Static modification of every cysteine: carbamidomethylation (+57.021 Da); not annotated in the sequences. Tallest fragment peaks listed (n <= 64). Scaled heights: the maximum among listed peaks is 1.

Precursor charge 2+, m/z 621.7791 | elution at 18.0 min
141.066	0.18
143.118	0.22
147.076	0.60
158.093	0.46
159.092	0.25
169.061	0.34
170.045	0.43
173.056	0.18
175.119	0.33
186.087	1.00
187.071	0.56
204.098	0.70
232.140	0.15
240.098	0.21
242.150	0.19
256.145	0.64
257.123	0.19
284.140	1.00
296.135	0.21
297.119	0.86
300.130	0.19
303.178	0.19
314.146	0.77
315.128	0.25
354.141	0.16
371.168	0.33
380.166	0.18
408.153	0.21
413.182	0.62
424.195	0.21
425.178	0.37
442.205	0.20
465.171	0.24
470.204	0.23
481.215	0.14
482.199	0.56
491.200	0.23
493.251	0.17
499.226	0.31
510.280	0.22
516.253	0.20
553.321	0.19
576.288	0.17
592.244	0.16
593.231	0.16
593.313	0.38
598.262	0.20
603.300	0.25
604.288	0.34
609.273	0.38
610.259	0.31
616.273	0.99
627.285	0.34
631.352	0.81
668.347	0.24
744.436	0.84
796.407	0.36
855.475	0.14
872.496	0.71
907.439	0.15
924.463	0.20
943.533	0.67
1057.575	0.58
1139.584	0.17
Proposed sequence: QGQQGQPWEGQ
Conf.: secure
Modified residues: none; Error: +0.9 ppm; Backbone bonds with an ion: 7 of 10; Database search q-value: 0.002; Precursor neutral mass: 1241.544 Da; Residues whose order the peaks leave open: Q1-G2, P7-E9
Labelled peaks: 186.09: b2 | 284.14: internal PW | 616.27: y5 | 297.12: b3-NH3 | 314.15: b3 | 204.10: y2 | 256.15: internal PW-CO | 413.18: internal PWE | 147.08: y1 | 187.07: y2-NH3 | 482.20: b5-NH3 | 158.09: a2 | 609.27: b6-H2O | 425.18: b4-NH3 | 169.06: b2-NH3 | 627.29: b6 | 371.17: internal GQQG | 499.23: b5 | 610.26: b6-NH3 | 159.09: W immonium | 315.13: y3-H2O | 470.20: internal PWEG | 296.14: b3-H2O | 424.20: b4-H2O | 598.26: y5-H2O | 442.21: b4 | 257.12: internal QQ | 481.22: b5-H2O

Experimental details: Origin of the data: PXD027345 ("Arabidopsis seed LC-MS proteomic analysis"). Species of origin: Arabidopsis thaliana. Sample details: strain: Columbia-0; material: germinating seeds; genotype: wild type; extract: total protein, chloroform/methanol precipitation, tryptic digest. Protease for the digest: trypsin. MS instrument: Q Exactive HF | fragmentation: HCD.